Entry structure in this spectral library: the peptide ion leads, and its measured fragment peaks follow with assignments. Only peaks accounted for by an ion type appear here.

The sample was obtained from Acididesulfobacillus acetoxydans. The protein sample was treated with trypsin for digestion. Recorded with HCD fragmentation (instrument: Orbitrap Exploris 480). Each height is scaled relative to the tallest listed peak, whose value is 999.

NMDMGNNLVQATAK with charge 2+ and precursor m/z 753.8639
104.0537 = 157 imm M
129.1027 = 490 y1-H2O
147.1132 = 196 y1
218.0973 = 675 a2
218.1512 = 218 y2
229.0655 = 158 b2-NH3
246.0919 = 721 b2
319.2003 = 165 y3
361.1186 = 629 b3
390.2382 = 264 y4
501.2733 = 126 y5-NH3
518.2968 = 530 y5
617.3684 = 507 y6
730.4537 = 182 y7
844.4872 = 226 y8
958.5357 = 211 y9
1015.5588 = 999 y10
1146.6068 = 379 y11
1244.6154 = 111 y12-NH3
1261.6216 = 775 y12
Conf.: 99%

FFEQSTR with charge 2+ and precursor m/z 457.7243
120.0815 = 999 imm F
158.0937 = 30 y1-NH3
175.1203 = 153 y1
267.1508 = 344 a2
295.1456 = 72 b2
363.2012 = 99 y3
474.2381 = 37 y4-NH3
491.2607 = 200 y4
602.2913 = 77 y5-H2O
620.3036 = 648 y5
767.3724 = 301 y6
Conf.: 99%

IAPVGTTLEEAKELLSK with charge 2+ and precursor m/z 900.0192
129.1032 = 135 y1-H2O
185.1295 = 57 b2
234.1475 = 87 y2
254.1520 = 57 internal-PVG
282.1816 = 57 b3
347.2321 = 64 y3
709.8831 = 63 y13²⁺
759.4312 = 56 y14²⁺
798.9526 = 150 y15-H2O²⁺
807.9572 = 826 y15²⁺
808.4567 = 999 y15²⁺ 13C
843.4720 = 110 y16²⁺
843.9799 = 170 y16²⁺ 13C
917.5365 = 57 y8
1046.5850 = 105 y9
1159.6697 = 95 y10
1260.7112 = 67 y11
1361.7546 = 56 y12
1418.7769 = 80 y13
Conf.: 99%